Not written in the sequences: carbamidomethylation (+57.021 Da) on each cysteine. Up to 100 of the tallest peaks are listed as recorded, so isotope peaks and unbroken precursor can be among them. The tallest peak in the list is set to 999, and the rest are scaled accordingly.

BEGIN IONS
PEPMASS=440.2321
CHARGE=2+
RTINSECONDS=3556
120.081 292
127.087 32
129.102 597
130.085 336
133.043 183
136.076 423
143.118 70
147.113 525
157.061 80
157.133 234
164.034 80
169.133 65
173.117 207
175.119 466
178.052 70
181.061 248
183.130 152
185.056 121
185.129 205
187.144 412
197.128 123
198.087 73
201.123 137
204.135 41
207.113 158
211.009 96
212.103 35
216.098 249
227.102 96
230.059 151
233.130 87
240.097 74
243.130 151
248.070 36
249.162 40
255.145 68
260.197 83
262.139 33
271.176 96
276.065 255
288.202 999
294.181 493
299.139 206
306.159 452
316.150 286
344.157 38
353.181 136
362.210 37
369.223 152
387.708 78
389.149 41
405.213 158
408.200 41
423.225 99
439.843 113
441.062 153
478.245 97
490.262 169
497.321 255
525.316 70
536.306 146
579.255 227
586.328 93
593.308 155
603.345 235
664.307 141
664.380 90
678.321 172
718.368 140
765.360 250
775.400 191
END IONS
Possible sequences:
1. SQQLEFK [0.95]
Modifications: none; Precursor error: -0.2 ppm; Intensity explained: 26%; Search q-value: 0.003; Precursor neutral mass: 878.450 Da; Order not shown by the fragments: S1-Q2
Annotation: 147.113 = y1+ | 294.181 = y2+ | 423.225 = y3+ | 536.306 = y4+ | 216.098 = b2+ | 344.157 = b3+ | 129.102 = y1-H2O+ | 130.085 = y1-NH3+ | 405.213 = y3-H2O+ | 775.400 = y6-NH3+ | 387.708 = y6-H2O++ | 198.087 = b2-H2O+ | 120.081 = immonium F

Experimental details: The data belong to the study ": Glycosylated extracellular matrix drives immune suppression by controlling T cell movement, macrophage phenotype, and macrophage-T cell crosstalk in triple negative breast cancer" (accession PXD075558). The biological material was derived from Homo sapiens. Proteins were digested with trypsin. Tandem mass spectra were obtained on Q Exactive.